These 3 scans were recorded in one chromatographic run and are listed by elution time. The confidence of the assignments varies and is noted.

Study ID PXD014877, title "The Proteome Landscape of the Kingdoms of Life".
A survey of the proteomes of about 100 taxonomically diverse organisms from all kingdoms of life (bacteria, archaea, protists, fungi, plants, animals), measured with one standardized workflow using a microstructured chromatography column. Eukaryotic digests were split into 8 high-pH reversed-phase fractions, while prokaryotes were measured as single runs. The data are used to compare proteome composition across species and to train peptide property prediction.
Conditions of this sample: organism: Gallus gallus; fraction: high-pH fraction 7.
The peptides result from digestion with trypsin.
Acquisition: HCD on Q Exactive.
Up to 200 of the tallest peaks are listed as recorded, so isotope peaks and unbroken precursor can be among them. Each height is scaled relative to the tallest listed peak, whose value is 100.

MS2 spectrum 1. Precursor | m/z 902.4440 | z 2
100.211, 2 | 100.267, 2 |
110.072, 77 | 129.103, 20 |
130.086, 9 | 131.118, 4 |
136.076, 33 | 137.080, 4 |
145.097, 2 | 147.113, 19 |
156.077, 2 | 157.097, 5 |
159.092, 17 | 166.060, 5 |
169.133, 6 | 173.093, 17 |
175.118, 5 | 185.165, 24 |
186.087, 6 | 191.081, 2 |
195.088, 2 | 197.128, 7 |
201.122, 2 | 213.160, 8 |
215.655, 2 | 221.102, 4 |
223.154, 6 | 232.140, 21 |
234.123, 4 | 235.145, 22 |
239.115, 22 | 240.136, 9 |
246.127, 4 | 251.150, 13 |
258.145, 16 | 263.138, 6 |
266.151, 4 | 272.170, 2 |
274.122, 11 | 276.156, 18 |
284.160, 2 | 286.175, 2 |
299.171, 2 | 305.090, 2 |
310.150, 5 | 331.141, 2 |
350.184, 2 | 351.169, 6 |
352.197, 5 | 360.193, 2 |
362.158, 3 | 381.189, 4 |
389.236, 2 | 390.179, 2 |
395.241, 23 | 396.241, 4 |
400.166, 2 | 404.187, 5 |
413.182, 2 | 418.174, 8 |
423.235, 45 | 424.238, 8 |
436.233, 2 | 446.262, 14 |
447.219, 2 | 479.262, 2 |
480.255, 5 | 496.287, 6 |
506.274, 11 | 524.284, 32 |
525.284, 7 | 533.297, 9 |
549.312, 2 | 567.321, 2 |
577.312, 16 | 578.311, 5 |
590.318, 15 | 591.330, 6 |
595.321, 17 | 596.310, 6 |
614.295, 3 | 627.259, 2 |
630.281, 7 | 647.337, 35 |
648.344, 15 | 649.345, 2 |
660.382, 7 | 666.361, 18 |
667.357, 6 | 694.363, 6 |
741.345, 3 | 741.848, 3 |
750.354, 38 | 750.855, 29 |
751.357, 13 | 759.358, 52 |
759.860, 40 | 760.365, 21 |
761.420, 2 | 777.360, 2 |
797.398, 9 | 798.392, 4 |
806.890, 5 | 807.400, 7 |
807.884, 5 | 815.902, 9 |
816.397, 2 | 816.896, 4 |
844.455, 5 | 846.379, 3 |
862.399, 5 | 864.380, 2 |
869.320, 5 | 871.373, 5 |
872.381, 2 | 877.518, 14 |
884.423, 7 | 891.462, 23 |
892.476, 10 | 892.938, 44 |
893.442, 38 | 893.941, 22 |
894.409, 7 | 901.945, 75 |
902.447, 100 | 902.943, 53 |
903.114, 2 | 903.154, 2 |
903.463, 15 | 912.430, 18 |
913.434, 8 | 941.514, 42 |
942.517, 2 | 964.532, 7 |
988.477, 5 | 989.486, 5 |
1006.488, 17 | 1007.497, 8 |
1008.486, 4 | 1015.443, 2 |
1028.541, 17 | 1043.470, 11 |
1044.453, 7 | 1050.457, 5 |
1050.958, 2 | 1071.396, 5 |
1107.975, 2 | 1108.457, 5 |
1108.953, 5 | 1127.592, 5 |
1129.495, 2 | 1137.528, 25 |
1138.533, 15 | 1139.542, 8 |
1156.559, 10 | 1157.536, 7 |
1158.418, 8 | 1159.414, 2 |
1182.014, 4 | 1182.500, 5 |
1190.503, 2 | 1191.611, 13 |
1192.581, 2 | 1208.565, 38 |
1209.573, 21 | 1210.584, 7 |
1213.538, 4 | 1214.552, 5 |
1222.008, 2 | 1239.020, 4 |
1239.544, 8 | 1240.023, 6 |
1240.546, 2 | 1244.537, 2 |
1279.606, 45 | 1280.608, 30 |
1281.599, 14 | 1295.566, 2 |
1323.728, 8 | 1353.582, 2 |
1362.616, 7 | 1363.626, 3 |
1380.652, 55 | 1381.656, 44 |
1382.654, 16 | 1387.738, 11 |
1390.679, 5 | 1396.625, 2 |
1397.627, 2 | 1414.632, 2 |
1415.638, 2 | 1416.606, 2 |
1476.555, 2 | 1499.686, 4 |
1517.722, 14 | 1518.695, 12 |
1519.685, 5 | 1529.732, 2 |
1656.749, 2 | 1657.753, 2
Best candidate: TAIHTAAMDMLGGSGIEK picked at isotope +1 (prob. 0.99)
Elemental formula: C75H127N21O26S2; Organism: Gallus gallus; Neutral mass: 1802.873 Da (M+1 peak); Order not shown by the fragments: T1-A2
Fragment assignments: 110.072 = H immonium, 129.103 = y1-H2O, 130.086 = y1-NH3, 145.097 = a2, 147.113 = y1, 173.093 = b2, 221.102 = int. HT-H2O, 223.154 = int. IH-CO, 239.115 = int. HT, 251.150 = int. IH, 258.145 = y2-H2O, 274.122 = int. AAM, 276.156 = y2, 286.175 = b3, 310.150 = int. HTA, 352.197 = int. IHT, 381.189 = int. HTAA, 389.236 = y3, 395.241 = a4, 396.241 = a4 isotope, 423.235 = b4, 424.238 = b4 isotope, 446.262 = y4, 496.287 = a5, 506.274 = b5-H2O, 524.284 = b5, 525.284 = b5 isotope, 533.297 = y5, 577.312 = b6-H2O, 578.311 = b6-H2O isotope, 590.318 = y6, 595.321 = b6, 647.337 = y7, 648.344 = y7 isotope, 649.345 = y7 2nd isotope, 666.361 = b7, 750.354 = y15-H2O 2+, 750.855 = y15-H2O 2+ isotope, 751.357 = y15-H2O 2+ 2nd isotope, 759.358 = y15 2+, 759.860 = y15 2+ isotope, 760.365 = y15 2+ 2nd isotope, 797.398 = b8, 806.890 = y16-H2O 2+, 815.902 = y16 2+, 816.397 = y16 2+ isotope, 816.896 = y16 2+ 2nd isotope, 891.462 = y9, 892.938 = precursor-H2O 2+, 893.442 = precursor-H2O 2+ isotope, 893.941 = precursor-H2O 2+ 2nd isotope, 894.409 = b9-H2O, 901.945 = precursor 2+, 902.447 = precursor 2+ isotope, 902.943 = precursor 2+ 2nd isotope, 912.430 = b9, 913.434 = b9 isotope, 988.477 = y10-H2O, 989.486 = y10-H2O isotope, 1006.488 = y10, 1007.497 = y10 isotope, 1043.470 = b10, 1137.528 = y11, 1138.533 = y11 isotope, 1139.542 = y11 2nd isotope, 1156.559 = b11, 1208.565 = y12, 1209.573 = y12 isotope, 1210.584 = y12 2nd isotope, 1279.606 = y13, 1280.608 = y13 isotope, 1380.652 = y14, 1381.656 = y14 isotope, 1382.654 = y14 2nd isotope, 1517.722 = y15

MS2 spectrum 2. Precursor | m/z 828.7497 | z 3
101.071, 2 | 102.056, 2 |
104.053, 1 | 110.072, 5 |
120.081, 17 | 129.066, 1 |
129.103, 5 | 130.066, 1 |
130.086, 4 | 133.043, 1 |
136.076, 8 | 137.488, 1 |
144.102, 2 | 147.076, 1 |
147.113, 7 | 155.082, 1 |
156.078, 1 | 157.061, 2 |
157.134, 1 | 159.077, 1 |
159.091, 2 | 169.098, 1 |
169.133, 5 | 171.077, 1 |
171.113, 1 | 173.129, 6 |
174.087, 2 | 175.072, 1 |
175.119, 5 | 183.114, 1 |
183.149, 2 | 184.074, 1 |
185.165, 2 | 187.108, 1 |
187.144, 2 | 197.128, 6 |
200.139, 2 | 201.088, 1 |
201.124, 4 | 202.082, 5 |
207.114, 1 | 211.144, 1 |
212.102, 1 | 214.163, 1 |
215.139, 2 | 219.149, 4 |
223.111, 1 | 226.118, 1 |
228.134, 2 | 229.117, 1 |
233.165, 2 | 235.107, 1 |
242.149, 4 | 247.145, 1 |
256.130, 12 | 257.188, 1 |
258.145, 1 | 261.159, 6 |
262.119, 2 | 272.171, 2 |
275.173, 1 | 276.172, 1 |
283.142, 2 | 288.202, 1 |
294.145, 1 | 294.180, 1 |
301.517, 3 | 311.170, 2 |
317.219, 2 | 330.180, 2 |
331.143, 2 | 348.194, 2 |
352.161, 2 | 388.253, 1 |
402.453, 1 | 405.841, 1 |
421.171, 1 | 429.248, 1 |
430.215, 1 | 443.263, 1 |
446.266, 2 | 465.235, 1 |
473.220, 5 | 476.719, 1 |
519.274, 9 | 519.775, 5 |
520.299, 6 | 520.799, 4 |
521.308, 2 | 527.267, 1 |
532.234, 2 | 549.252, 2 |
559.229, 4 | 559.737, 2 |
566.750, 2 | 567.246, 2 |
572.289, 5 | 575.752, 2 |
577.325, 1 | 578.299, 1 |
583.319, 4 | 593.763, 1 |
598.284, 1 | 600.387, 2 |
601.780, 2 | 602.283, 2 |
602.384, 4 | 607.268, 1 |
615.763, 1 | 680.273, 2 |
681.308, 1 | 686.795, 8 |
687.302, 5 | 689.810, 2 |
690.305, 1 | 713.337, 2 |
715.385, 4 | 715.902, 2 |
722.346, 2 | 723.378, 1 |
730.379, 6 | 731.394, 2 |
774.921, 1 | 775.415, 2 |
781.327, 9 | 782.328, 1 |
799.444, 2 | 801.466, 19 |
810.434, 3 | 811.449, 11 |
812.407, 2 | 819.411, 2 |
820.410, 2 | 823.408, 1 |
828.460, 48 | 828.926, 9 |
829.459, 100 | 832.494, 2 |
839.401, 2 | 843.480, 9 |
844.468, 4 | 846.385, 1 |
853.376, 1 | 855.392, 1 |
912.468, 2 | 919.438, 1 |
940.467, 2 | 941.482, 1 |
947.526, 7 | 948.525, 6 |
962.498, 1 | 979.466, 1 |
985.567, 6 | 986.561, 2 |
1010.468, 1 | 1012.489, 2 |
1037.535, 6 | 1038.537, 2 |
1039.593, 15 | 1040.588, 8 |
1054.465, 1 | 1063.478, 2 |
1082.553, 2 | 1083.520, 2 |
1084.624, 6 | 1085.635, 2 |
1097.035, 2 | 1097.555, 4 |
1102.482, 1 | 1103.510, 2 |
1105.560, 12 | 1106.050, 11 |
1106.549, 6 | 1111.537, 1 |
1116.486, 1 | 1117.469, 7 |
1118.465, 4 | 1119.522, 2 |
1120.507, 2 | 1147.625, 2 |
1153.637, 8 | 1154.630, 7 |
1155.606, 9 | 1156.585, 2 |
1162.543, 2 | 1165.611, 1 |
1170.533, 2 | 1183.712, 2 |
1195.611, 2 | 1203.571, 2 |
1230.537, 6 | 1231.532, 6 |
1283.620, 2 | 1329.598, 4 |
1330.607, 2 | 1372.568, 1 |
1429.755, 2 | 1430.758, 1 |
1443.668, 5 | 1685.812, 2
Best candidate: NSSAEYHVNN[Deamidated]LVNPVLFHEGLK picked at isotope +2 (prob. 0.70); or NSSAEYHVN[Deamidated]NLVNPVLFHEGLK picked at isotope +2 (prob. 0.20)
Organism: Gallus gallus; Neutral mass: 2483.227 Da (M+2 peak)
Fragment assignments for the leading candidate: 102.056 = E immonium, 110.072 = H immonium, 120.081 = F immonium, 129.103 = y1-H2O, 130.086 = y1-NH3, 136.076 = Y immonium, 147.113 = y1, 174.087 = a2, 184.074 = b2-H2O, 202.082 = b2, 311.170 = int. VNP, 317.219 = y3, 446.266 = y4, 520.299 = y9 2+, 520.799 = y9 2+ isotope, 559.229 = b10 2+, 577.325 = y10 2+, 583.319 = y5, 607.268 = b11-NH3 2+, 615.763 = b11 2+, 713.337 = b13-H2O 2+, 723.378 = int. PVLFHE, 730.379 = y6, 843.480 = y7, 1010.468 = b18-NH3 2+, 1039.593 = y9, 1040.588 = y9 isotope, 1083.520 = b19 2+, 1097.555 = y19 2+, 1103.510 = b20-NH3 2+, 1117.469 = b10, 1118.465 = b10 isotope, 1153.637 = y10, 1154.630 = y10 isotope, 1230.537 = b11, 1231.532 = b11 isotope, 1329.598 = b12, 1330.607 = b12 isotope, 1443.668 = b13

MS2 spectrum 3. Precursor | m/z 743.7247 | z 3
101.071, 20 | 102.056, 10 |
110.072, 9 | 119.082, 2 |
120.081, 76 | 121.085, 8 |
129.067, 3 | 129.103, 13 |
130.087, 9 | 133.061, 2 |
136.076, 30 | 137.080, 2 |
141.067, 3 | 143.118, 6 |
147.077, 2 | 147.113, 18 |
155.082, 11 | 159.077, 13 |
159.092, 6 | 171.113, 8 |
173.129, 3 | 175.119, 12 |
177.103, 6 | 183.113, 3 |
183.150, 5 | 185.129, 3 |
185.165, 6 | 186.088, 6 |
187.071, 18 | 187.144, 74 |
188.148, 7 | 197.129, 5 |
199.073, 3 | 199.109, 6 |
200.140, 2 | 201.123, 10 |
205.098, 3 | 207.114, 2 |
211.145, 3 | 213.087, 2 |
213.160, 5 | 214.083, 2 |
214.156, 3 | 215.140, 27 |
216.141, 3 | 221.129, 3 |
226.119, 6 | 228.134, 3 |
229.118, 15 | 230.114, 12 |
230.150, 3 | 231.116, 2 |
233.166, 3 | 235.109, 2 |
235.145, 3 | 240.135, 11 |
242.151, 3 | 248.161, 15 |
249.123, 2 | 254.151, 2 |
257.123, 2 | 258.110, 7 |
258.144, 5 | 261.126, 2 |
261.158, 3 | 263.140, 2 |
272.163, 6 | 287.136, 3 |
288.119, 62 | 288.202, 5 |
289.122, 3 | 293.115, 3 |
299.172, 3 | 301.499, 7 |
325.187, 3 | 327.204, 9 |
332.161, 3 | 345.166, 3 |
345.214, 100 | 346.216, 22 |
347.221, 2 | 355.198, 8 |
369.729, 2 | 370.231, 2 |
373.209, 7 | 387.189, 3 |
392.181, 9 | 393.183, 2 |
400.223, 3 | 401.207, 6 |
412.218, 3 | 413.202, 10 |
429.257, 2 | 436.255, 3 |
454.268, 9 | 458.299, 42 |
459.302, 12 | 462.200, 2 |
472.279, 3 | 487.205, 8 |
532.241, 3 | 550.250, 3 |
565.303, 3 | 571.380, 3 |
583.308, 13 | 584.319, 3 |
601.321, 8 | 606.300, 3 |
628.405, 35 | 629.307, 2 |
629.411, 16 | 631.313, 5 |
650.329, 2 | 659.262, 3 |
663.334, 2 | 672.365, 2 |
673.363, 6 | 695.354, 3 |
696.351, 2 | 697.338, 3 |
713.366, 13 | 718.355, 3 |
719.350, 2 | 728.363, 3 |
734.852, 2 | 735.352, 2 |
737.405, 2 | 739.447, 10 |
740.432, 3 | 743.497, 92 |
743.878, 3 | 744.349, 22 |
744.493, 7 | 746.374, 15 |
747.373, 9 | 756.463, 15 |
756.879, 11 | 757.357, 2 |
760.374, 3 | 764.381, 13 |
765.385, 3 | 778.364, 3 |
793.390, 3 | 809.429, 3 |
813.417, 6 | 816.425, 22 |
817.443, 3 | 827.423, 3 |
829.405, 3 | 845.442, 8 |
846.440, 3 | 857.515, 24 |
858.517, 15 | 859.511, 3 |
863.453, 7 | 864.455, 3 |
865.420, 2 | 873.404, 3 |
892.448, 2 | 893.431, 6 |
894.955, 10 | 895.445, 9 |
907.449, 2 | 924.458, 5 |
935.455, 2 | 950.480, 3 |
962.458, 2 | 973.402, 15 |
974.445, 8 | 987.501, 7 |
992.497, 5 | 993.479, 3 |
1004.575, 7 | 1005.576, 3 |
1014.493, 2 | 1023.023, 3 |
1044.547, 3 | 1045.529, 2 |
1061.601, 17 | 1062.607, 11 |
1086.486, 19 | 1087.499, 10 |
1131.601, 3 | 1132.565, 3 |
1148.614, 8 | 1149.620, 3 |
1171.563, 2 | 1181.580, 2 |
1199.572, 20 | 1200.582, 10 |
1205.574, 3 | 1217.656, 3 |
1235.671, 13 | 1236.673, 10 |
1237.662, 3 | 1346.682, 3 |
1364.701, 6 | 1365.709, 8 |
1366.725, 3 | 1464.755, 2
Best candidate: TLGTVEYVESSGFTQGILPTK picked at isotope +2 (prob. 0.99)
Elemental formula: C100H159N23O34; Neutral mass: 2228.152 Da (M+2 peak); Order not shown by the fragments: T1-L2
Fragment assignments: 101.071 = Q immonium, 102.056 = E immonium, 120.081 = F immonium, 121.085 = F immonium isotope, 129.103 = y1-H2O, 130.087 = y1-NH3, 136.076 = Y immonium, 137.080 = Y immonium isotope, 141.067 = int. GT-H2O, 143.118 = int. LG-CO, 147.113 = y1, 159.077 = int. GT, 171.113 = int. LG, 173.129 = int. TV-CO, 177.103 = int. GF-CO, 183.113 = int. TV-H2O, 183.150 = int. LP-CO, 186.088 = int. QG, 187.144 = a2, 188.148 = a2 isotope, 197.129 = b2-H2O, 199.109 = int. PT, 201.123 = int. TV, 205.098 = int. GF, 211.145 = int. LP, 215.140 = b2, 216.141 = b2 isotope, 221.129 = int. FT-CO, 229.118 = int. VE, 230.114 = int. TQ, 230.150 = y2-H2O, 231.116 = int. FT-H2O, 235.145 = int. YV-CO, 240.135 = int. GTV-H2O, 248.161 = y2, 249.123 = int. FT, 254.151 = b3-H2O, 258.144 = int. GTV, 263.140 = int. YV, 272.163 = b3, 287.136 = int. TQG, 293.115 = int. EY, 299.172 = int. QGI, 327.204 = y3-H2O, 345.214 = y3, 346.216 = y3 isotope, 347.221 = y3 2nd isotope, 355.198 = b4-H2O, 369.729 = y7-H2O 2+, 370.231 = y7-H2O 2+ isotope, 373.209 = b4, 387.189 = int. GTVE, 392.181 = int. VEY, 393.183 = int. VEY isotope, 400.223 = int. TQGI, 429.257 = y8 2+, 454.268 = b5-H2O, 458.299 = y4, 459.302 = y4 isotope, 472.279 = b5, 571.380 = y5, 583.308 = b6-H2O, 601.321 = b6, 628.405 = y6, 629.411 = y6 isotope, 746.374 = b7-H2O, 747.373 = b7-H2O isotope, 756.463 = y7, 764.381 = b7, 765.385 = b7 isotope, 845.442 = b8-H2O, 846.440 = b8-H2O isotope, 857.515 = y8, 858.517 = y8 isotope, 863.453 = b8, 864.455 = b8 isotope, 992.497 = b9, 1004.575 = y9, 1005.576 = y9 isotope, 1061.601 = y10, 1062.607 = y10 isotope, 1131.601 = y11-NH3, 1205.574 = b12-H2O, 1217.656 = y12-H2O, 1235.671 = y12, 1236.673 = y12 isotope, 1364.701 = y13, 1365.709 = y13 isotope